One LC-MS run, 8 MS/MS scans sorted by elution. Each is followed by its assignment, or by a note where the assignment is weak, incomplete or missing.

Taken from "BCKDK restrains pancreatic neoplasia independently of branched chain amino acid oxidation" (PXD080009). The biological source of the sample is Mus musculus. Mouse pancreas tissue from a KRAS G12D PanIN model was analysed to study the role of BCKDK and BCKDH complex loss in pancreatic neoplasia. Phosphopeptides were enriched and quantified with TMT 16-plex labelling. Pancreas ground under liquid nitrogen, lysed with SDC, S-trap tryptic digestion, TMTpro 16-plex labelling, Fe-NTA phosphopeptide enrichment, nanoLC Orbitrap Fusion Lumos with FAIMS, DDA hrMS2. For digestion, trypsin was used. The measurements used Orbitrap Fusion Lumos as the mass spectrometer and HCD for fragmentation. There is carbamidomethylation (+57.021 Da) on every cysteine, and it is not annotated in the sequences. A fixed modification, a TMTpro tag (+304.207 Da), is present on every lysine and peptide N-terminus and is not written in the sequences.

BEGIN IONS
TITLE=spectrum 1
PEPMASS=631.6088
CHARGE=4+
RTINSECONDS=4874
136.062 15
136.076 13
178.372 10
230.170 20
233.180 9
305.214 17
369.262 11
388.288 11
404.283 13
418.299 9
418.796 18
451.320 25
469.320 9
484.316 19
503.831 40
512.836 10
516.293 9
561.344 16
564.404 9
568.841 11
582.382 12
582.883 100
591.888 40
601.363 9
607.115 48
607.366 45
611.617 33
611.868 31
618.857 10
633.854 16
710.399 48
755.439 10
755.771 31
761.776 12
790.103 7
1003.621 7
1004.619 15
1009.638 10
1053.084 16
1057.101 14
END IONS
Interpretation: VTKS[+79.9663]PGETSKPRPF (0.85)
Modified residues: phosphorylation on S4
Chemical formula: C92[13C]21H187N22[15N]6O33P
Share of listed intensity explained: 30%
Taxon: Mus musculus
Specificity: one end was not made by the enzyme
Fragment assignments: 607.12 (precursor-H3PO4^4+), 710.40 (y10^2+), 607.37 (precursor-H3PO4^4+ isotope), 503.83 (b4-H3PO4^2+), 305.21 (cleaved tag), 404.28 (b1), 568.84 (y7^2+), 516.29 (y4), 469.32 (b3^2+)

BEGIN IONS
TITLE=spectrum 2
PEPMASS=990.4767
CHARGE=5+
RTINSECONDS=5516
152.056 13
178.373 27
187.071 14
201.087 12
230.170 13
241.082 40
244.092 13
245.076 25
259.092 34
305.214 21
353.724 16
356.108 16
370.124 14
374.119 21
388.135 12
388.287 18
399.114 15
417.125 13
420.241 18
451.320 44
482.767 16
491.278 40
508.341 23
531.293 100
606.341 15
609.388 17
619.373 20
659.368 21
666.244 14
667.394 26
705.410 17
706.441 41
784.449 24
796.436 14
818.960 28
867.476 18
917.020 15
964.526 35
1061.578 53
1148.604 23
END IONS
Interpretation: AETVSQSQKS[+79.9663]PVSNYSECDAPGNSNSSVSISPPAESEK at M+1 (0.30); or AETVSQSQKS[+79.9663]PVSNYSECDAPGNSN[+0.9840]SSVSISPPAESEK (0.15); or AETVSQSQKS[+79.9663]PVSNYSECDAPGN[+0.9840]SNSSVSISPPAESEK (0.15); or AETVSQSQKS[+79.9663]PVSN[+0.9840]YSECDAPGNSNSSVSISPPAESEK (0.15)
Either deamidation, or the instrument picked a heavier isotope.
Fragment assignments, assuming the first: 531.29 (y7^2+), 1061.58 (y7), 451.32 (y1), 964.53 (y6), 818.96 (b10-H3PO4^2+), 667.39 (y3), 784.45 (b9^2+), 1148.60 (y8), 305.21 (cleaved tag), 867.48 (y5), 705.41 (b4), 482.77 (y6^2+), 606.34 (b3), 917.02 (b12-H3PO4^2+), 796.44 (y4), 187.07 (internal DA), 201.09 (internal AE)

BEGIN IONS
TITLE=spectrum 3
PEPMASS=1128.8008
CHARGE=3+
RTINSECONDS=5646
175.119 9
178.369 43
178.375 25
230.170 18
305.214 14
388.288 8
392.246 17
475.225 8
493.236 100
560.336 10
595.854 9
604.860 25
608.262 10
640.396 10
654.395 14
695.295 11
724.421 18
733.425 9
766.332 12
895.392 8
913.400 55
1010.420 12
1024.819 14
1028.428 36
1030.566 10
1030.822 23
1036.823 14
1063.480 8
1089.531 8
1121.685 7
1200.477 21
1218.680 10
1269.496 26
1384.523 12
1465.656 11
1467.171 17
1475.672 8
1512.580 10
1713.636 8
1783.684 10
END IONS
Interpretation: SVS[+79.9663]KESVAS[+79.9663]MGADS[+79.9663]GDDFASDGSSSR (0.80); or SVSKES[+79.9663]VAS[+79.9663]MGADS[+79.9663]GDDFASDGSSSR (0.15)
These differ only in where the modification sits.
Taxon: Mus musculus
Fragment assignments, assuming the first: 493.24 (y5), 913.40 (y9), 1028.43 (y10), 1269.50 (y13-H3PO4), 604.86 (b6-H3PO4^2+), 1200.48 (y12), 392.25 (b1), 305.21 (cleaved tag), 654.40 (b7-H3PO4^2+), 1384.52 (y14-H3PO4), 766.33 (y8), 1010.42 (y10-H2O), 695.30 (y7), 1512.58 (y16-H3PO4), 608.26 (y6), 560.34 (b3-H3PO4), 175.12 (y1), 475.23 (y5-H2O), 895.39 (y9-H2O), 1121.69 (b5-H3PO4)

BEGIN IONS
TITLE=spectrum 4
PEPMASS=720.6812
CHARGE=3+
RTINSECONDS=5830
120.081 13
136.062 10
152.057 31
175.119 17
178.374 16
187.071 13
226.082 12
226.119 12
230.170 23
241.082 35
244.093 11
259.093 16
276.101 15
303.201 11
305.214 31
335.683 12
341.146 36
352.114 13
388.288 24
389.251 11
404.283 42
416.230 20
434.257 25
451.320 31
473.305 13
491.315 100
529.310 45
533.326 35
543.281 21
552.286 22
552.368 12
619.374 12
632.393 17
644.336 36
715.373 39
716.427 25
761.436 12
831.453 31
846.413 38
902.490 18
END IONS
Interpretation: VSPQDANSLMAN[+0.9840]GT[+79.9663]LTR (0.85)
Modified residues: deamidation on N12 and phosphorylation on T14
Chemical formula: C80[13C]7H148N23[15N]2O34PS
Share of listed intensity explained: 54%
Fragment assignments: 491.32 (b2), 529.31 (y5-H3PO4), 404.28 (b1), 715.37 (y7-H3PO4), 846.41 (y8-H3PO4), 341.15 (internal PQD), 644.34 (y6-H3PO4), 305.21 (cleaved tag), 831.45 (b5), 716.43 (b4), 902.49 (b6), 175.12 (y1), 473.31 (b2-H2O), 187.07 (internal DA), 226.12 (internal PQ), 389.25 (y3), 244.09 (internal QD)

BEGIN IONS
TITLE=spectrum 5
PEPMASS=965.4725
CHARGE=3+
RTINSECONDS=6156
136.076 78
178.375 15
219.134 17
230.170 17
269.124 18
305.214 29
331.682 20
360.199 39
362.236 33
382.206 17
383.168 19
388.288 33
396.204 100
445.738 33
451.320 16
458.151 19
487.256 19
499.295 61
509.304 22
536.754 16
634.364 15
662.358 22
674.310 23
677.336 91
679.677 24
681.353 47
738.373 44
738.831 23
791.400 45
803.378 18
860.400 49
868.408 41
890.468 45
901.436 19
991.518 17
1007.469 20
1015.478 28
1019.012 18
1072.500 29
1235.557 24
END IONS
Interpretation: GHYEVTGS[+79.9663]DDEAGKLQGSGVSL (0.75); or GHYEVT[+79.9663]GSDDEAGKLQGSGVSL (0.15)
These differ only in where the modification sits.
Taxon: Mus musculus
Fragment assignments, assuming the first: 396.20 (b4^2+), 136.08 (immonium Y), 499.30 (b2), 890.47 (b5), 791.40 (b4), 362.24 (b1), 445.74 (b5^2+), 305.21 (cleaved tag), 738.83 (b11-H3PO4^2+), 674.31 (b10-H3PO4^2+), 662.36 (b3), 331.68 (b3^2+), 487.26 (b6-H2O^2+), 1019.01 (b14-H3PO4^2+), 219.13 (y2), 991.52 (b6), 634.36 (a3)

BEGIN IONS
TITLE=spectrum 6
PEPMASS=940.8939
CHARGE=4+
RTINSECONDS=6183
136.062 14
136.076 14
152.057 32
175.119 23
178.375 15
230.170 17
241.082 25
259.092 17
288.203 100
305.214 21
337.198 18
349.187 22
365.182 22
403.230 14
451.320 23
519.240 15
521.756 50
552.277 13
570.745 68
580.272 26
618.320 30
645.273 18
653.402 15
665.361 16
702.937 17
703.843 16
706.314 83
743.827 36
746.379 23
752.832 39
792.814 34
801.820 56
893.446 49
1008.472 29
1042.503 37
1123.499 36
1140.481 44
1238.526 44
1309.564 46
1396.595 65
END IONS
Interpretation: CDGS[+79.9663]PRT[+79.9663]PPST[+79.9663]PPATANLSADDDFQNTDLR (0.65); or CDGS[+79.9663]PRT[+79.9663]PPS[+79.9663]TPPATANLSADDDFQNTDLR (0.30)
These differ only in where the modification sits.
Taxon: Mus musculus
Fragment assignments, assuming the first: 288.20 (y2), 706.31 (b4-H3PO4), 570.75 (b7-H3PO4^2+), 1396.60 (y12), 801.82 (b11-H3PO4^2+), 893.45 (y7), 1309.56 (y11), 1140.48 (b7-H3PO4), 1238.53 (y10), 1123.50 (y9), 618.32 (y5), 1008.47 (y8), 580.27 (b2), 175.12 (y1), 746.38 (y6), 365.18 (y6-NH3^2+), 305.21 (cleaved tag), 403.23 (y3), 552.28 (a2)

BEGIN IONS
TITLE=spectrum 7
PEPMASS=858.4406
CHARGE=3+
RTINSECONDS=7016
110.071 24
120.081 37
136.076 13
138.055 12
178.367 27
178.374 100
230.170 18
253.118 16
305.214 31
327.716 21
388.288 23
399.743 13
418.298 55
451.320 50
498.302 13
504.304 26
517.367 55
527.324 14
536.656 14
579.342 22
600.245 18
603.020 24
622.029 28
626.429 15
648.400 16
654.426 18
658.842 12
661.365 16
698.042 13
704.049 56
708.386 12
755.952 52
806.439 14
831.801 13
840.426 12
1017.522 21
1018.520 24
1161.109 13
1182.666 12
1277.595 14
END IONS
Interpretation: LVHSGPGKGS[+79.9663]PQAGMDLSF (0.80)
Fragment assignments: 418.30 (b1), 517.37 (b2), 755.95 (b10-H3PO4^2+), 120.08 (immonium F), 305.21 (cleaved tag), 110.07 (immonium H), 327.72 (b3^2+), 654.43 (b3), 600.25 (internal PQAGMD), 253.12 (y2), 626.43 (a3), 399.74 (b5^2+), 1161.11 (b17^2+)

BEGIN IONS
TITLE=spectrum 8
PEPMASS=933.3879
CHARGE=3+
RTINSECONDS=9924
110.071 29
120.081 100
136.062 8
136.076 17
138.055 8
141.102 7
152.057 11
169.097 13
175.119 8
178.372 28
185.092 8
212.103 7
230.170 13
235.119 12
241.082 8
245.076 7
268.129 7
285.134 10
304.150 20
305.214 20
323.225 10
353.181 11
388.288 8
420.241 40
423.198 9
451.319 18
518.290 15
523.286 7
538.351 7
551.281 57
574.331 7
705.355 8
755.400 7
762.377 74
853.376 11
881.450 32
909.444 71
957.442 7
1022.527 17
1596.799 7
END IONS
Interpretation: DMPGGFLFDGLS[+79.9663]DDEDDFHPST (0.55); or DMPGGFLFDGLSDDEDDFHPS[+79.9663]T (0.30)
These differ only in where the modification sits.
Taxon: Mus musculus
Fragment assignments, assuming the first: 120.08 (immonium F), 762.38 (b5), 909.44 (b6), 551.28 (b2), 420.24 (b1), 881.45 (a6), 110.07 (immonium H), 304.15 (y3), 305.21 (cleaved tag), 1022.53 (b7), 235.12 (internal HP), 285.13 (internal FH), 423.20 (y4-H2O), 185.09 (internal PS), 705.36 (b4), 245.08 (internal DE), 523.29 (a2), 212.10 (y4-H2O^2+)